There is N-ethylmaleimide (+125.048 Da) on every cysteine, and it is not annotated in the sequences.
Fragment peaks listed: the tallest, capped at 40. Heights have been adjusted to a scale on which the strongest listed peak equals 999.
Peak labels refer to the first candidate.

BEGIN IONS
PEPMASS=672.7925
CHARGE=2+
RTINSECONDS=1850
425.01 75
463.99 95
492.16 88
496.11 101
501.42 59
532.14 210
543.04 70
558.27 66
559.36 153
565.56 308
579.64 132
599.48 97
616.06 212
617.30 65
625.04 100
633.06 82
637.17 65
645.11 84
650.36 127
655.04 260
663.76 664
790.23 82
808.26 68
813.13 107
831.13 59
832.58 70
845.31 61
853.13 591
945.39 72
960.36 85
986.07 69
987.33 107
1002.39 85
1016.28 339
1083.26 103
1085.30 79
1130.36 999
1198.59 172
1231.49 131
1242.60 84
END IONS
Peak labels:
- 425.01: y3 +YDK
- 496.11: y4 +A
- 625.04: y5 +E
- 853.13: y6 +C
- 1016.28: y7 +Y
- 1130.36: y8 +N
- 565.56: y8^2
- 1231.49: y9 +T
- 616.06: y9^2
- 492.16: b4
- 1083.26: b8
- 1198.59: b9 +D
- 831.13: b6-18
- 663.76: prec-18^2
Match: LTNYCEAYDK
ID confidence: 0.99
Calculated monoisotopic mass: 1343.5704 Da | Intensity explained: 61% | Backbone bonds with an ion: 9 of 9 | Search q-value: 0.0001 | Observed mass: 1343.570 Da | Stretches of unproven order: none

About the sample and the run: Proteins were cut into peptides with trypsin. The instrument was Orbitrap Fusion Lumos, and the fragmentation method was CID. Fragment masses are of low resolution, good to about 0.5 m/z.